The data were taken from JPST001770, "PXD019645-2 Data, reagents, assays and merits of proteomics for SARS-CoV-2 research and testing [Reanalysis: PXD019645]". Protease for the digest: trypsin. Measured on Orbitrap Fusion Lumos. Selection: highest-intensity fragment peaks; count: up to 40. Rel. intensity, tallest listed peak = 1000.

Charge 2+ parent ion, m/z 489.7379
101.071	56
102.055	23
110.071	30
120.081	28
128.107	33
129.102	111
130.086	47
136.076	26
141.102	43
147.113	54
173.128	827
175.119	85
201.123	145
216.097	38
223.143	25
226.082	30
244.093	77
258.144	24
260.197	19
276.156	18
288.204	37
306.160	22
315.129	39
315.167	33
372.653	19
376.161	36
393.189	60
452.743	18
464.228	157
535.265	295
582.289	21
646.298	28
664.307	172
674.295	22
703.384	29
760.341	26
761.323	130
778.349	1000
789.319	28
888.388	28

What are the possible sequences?
  TVNEAASMR	secure

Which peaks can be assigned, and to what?
y1 175.119; y2 306.160; y3 393.189; y4 464.228; y5 535.265; y6 664.307; y7 778.349; b2 201.123; b3 315.167; y3-NH3 376.161; y6-H2O 646.298; y7-H2O 760.341; y7-NH3 761.323; a2 173.128; int. NE-CO 216.097; int. NE-H2O 226.082; int. NE 244.093; int. NEA 315.129; imm. E 102.055

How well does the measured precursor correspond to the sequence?
The error is +1.2 ppm, given a calculated m/z of 489.7373.

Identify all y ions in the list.
y1, y2, y3, y4, y5, y6 and y7.

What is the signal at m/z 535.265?
It is y5 at m/z 535.265: the last 5 residues (AASMR), charge 1+.